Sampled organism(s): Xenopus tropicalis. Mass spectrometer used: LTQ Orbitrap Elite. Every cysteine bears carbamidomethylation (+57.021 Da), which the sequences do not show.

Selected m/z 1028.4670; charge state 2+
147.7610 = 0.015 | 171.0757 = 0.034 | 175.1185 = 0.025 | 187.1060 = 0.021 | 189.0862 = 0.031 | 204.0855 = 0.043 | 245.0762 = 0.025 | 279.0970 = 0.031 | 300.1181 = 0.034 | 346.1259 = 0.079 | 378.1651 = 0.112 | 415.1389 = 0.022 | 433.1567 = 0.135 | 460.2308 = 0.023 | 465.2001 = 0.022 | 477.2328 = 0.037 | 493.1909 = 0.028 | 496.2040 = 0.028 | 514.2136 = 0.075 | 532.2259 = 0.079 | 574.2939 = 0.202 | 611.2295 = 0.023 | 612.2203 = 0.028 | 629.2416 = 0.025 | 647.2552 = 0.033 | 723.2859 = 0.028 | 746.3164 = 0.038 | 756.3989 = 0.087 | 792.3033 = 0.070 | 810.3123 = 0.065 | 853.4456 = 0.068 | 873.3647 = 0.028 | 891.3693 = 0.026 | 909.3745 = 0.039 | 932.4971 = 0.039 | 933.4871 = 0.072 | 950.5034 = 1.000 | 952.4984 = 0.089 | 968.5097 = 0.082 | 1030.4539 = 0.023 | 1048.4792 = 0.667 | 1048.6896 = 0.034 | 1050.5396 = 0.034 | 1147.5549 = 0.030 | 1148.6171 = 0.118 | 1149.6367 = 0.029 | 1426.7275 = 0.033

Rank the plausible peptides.
- STEDVDYVVPPLS(ph)PQSSR | 99%

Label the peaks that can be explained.
b2-H2O (171.0757); y1 (175.1185); b2 (189.0862); internal ED (245.0762); internal DY (279.0970); b3-H2O (300.1181); internal TED (346.1259); internal VDY (378.1651); b4-H2O (415.1389); b4 (433.1567); y4 (477.2328); internal DVDY (493.1909); b5-H2O (514.2136); b5 (532.2259); y5 (574.2939); b6-H2O (629.2416); b6 (647.2552); y6-H2O (723.2859); y7-H3PO4 (756.3989); b7-H2O (792.3033); b7 (810.3123); y8-H3PO4 (853.4456); b8-H2O (891.3693); b8 (909.3745); y9-H3PO4 (950.5034); y9-H2O (1030.4539); y9 (1048.4792); y10 (1147.5549); y11-H3PO4 (1148.6171); y11-H3PO4 13C (1149.6367); y13-H3PO4 (1426.7275)

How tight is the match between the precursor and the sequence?
The deviation from the calculated m/z of 1028.4672 is -0.2 ppm.